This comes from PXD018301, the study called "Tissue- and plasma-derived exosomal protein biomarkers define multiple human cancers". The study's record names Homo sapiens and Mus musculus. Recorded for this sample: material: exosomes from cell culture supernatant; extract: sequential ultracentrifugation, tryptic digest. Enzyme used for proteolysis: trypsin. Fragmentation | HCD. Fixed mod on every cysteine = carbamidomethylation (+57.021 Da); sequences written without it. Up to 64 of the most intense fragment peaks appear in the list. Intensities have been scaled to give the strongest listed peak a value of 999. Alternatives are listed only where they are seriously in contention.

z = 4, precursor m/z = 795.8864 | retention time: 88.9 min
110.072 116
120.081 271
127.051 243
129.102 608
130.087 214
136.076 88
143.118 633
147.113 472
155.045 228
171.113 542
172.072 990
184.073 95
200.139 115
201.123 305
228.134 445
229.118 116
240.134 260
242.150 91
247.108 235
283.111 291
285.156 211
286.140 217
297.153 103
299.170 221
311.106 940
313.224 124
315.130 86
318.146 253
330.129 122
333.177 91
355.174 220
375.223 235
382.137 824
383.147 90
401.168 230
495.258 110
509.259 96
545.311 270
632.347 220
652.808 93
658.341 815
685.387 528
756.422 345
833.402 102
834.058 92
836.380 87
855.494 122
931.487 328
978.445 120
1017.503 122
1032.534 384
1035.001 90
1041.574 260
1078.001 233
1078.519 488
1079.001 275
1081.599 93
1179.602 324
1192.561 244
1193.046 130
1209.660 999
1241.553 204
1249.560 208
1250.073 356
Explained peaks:
b2+	172.072
y6+	658.341
y1-H2O+	129.102
y19++	1078.519
y1+	147.113
int(LGG)	228.134
y22++	1250.073
y21++	1192.561
y3+	375.223
int(AVDD)	401.168
b2-NH3+	155.045
int(GGIA)	299.170
int(AVD)	286.140
y1-NH3+	130.087
b3+	285.156
y22-NH3++	1241.553
int(VDD)	330.129
y9+	1017.503
y17++	978.445
immonium H	110.072
b6-NH3+	495.258
y9++	509.259
int(GIA)	242.150
y18++	1035.001
Candidate peptides:
* GNLGGIAVDDISIN[Deamidated]NHISQEDCAKPADLDK (low, 40%)
* GNLGGIAVDDISINN[Deamidated]HISQEDCAKPADLDK (low, 40%)
* GNLGGIAVDDISINNHISQ[Deamidated]EDCAKPADLDK (very low, 5%)
Protein: Neuropilin-1 (NRP1, O14786); Position in protein: 788-817